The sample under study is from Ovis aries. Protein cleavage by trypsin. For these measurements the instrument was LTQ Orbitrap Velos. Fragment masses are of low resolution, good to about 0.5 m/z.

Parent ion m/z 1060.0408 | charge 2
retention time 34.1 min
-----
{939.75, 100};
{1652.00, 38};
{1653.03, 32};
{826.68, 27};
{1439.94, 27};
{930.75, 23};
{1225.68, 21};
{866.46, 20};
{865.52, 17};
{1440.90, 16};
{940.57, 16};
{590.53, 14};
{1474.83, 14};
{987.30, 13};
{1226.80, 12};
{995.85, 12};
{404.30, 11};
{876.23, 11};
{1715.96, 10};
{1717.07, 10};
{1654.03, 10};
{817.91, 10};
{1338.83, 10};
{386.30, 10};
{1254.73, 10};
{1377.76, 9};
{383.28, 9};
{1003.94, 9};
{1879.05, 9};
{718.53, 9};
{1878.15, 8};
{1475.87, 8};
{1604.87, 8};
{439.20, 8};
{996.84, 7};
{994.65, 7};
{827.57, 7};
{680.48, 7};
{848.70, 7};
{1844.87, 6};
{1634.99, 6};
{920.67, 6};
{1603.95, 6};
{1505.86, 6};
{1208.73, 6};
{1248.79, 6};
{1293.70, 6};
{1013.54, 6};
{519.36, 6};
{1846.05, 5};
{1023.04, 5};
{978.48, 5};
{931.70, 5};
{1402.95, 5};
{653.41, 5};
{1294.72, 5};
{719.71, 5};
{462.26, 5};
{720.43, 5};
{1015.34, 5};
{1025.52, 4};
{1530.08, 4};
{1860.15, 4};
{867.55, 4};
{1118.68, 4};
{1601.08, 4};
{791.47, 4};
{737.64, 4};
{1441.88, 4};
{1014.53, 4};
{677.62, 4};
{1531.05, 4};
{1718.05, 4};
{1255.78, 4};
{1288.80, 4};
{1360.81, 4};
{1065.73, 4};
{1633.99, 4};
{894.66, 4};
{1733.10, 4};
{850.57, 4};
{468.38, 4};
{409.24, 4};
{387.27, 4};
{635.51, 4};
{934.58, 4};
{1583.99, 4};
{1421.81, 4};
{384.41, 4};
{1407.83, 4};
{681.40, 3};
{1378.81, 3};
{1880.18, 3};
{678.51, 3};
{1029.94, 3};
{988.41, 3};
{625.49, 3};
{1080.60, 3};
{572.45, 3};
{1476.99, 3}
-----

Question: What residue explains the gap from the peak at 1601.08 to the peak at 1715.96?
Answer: A difference of 114.88 is observed; it matches aspartate (D), residue mass 115.03.

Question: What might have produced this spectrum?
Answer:
- LKPEPDTLC(cam)AEFKADEKK | almost certain, 99%

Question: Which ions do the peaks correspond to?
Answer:
ion	m/z
y16^2	939.75
y14	1652.00
y14 iso1	1653.03
y14^2	826.68
y12	1439.94
y16-H2O^2	930.75
y10	1225.68
a8	866.46
y7	865.52
y12 iso1	1440.90
y5	590.53
b17^2	987.30
y10 iso1	1226.80
y3	404.30
b15	1715.96
b15 iso1	1717.07
y11	1338.83
y3-H2O	386.30
b11	1254.73
y17^2	1003.94
y16 iso1	1879.05
y6	718.53
y16	1878.15
y8	994.65
b6	680.48
b16	1844.87
y10-NH3	1208.73
y4	519.36
b16 iso1	1846.05
y6 iso1	719.71
y12^2	720.43
b14	1601.08
b11 iso1	1255.78
y9	1065.73
y14-H2O	1633.99
b8	894.66
b4	468.38
b14-NH3	1583.99
y12-H2O	1421.81
b6 iso1	681.40
y5-H2O	572.45